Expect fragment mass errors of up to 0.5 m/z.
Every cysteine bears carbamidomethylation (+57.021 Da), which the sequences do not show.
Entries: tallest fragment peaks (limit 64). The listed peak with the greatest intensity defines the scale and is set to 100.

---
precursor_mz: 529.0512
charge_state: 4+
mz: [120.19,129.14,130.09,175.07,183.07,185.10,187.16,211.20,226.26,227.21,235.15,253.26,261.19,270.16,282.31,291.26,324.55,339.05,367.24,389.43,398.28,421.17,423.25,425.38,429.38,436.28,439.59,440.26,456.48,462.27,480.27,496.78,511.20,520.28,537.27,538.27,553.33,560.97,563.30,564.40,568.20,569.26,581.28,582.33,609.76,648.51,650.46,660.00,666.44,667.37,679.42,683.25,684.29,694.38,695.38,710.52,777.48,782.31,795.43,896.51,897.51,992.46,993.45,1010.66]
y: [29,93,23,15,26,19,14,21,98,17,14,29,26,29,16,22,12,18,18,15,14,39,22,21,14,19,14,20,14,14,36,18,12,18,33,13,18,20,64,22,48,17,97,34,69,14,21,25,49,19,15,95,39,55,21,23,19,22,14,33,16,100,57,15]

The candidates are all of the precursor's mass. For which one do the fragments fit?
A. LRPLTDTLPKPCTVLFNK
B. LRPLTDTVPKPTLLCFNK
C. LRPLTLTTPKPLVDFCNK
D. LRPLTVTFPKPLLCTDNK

C (LRPLTLTTPKPLVDFCNK). For the b and y ions, the match counts are 12 for A, 19 for B, 25 for C and 9 for D.

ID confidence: 99%
Annotated peaks: 261.19: y2 | 421.17: y3 | 211.20: y3 2+ | 568.20: y4 | 683.25: y5 | 782.31: y6 | 992.46: y8 | 560.97: y9 2+ | 660.00: y11 2+ | 710.52: y12 2+ | 270.16: b2 | 367.24: b3 | 480.27: b4 | 581.28: b5 | 291.26: b5 2+ | 694.38: b6 | 795.43: b7 | 398.28: b7 2+ | 896.51: b8 | 666.44: b12 2+ | 129.14: y1-H2O | 462.27: b4-H2O | 563.30: b5-H2O | 777.48: b7-H2O | 609.76: b11 2+ or y10 2+ | 564.40: b5-H2O 13C | 569.26: y4 13C | 582.33: b5 13C | 684.29: y5 13C | 695.38: b6 13C | 897.51: b8 13C | 993.45: y8 13C